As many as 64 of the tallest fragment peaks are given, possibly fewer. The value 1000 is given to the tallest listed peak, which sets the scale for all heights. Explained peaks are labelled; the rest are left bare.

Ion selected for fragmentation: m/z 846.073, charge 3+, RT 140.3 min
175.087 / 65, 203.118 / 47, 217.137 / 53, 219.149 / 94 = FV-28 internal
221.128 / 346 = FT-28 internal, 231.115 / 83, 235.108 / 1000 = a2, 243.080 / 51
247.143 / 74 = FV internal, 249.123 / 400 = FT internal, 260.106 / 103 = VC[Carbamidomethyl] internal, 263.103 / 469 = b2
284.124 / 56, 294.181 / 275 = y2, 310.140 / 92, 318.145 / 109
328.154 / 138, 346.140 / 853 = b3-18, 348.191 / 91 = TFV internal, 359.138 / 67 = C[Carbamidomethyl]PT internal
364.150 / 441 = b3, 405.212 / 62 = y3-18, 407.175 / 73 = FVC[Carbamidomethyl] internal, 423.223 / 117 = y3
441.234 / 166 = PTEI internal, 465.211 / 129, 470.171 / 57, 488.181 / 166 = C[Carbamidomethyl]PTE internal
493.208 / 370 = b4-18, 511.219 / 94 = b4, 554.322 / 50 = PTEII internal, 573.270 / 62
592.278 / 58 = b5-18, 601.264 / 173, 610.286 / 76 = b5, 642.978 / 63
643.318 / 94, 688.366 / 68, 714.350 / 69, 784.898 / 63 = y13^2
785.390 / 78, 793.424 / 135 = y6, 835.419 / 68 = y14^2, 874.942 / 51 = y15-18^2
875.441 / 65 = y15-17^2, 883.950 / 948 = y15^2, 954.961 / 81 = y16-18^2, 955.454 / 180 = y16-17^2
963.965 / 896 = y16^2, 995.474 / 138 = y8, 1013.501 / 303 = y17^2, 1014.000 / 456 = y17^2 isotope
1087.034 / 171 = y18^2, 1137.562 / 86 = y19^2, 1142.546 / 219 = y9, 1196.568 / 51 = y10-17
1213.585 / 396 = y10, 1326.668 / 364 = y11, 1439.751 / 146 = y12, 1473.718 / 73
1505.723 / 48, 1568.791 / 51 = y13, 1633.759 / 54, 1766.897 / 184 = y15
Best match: DFTFVC[Carbamidomethyl]PTEIIAFSDRVDEFK [99%]
PTMs: carbamidomethylation on C6; Monoisotopic mass: 2535.1992 Da; Share of listed intensity explained: 86%; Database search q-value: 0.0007; Protein's organism: Nematostella vectensis; Precursor neutral mass: 2535.197 Da; Order taken from the database: D1-F2, S14-D15, R16-D18, F20-K21

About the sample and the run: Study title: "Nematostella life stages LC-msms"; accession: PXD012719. Source species: Nematostella vectensis. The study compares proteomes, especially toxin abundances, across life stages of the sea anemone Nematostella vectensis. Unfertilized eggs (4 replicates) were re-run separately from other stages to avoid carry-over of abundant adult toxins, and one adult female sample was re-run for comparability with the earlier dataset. The sample was digested using trypsin. MS/MS on Q Exactive, fragmentation by HCD.